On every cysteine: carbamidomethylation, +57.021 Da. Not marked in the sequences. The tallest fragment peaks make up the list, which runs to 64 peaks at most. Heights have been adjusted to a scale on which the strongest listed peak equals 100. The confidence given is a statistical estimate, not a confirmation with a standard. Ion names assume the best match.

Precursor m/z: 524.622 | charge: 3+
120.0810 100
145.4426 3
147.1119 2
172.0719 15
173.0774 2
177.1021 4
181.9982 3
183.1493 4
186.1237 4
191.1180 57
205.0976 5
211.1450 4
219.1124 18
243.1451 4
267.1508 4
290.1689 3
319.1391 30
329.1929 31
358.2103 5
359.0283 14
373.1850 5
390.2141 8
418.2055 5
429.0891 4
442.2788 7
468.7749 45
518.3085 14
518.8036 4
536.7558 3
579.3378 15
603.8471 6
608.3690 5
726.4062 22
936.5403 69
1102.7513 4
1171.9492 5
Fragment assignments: 329.1929 = y3; 442.2788 = y4; 579.3378 = y5; 290.1689 = y5²⁺; 726.4062 = y6; 936.5403 = y8; 468.7749 = y8²⁺; 518.3085 = y9²⁺; 603.8471 = y11²⁺; 219.1124 = b2; 191.1180 = a2; 172.0719 = internal-GN; 177.1021 = internal-FG-CO; 183.1493 = internal-PI-CO; 205.0976 = internal-FG; 211.1450 = internal-PI; 319.1391 = internal-FGN; 358.2103 = internal-PIF; 418.2055 = internal-FGNV; 120.0810 = immonium F; 173.0774 = internal-GN iso1
Rank 1: AFFGNVPIFHIPGR
Confidence: 0.99
Runners-up: n/a
Modified residues: none
Molecular formula: C77H110N20O16
Share of listed intensity explained: 87%
Bonds covered: 8 of 13
Species: Homo sapiens
Order not shown by the fragments: A1-F2, G4-N5, P7-I8, P12-R14

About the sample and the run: The sample derives from Homo sapiens. Recorded for this sample: run type: fraction series; strain: Hep3B; material: cells; health: hepatocellular carcinoma; method: Q Exactive, data-dependent LC-MS/MS; fraction: fraction 22. Fragmented by HCD.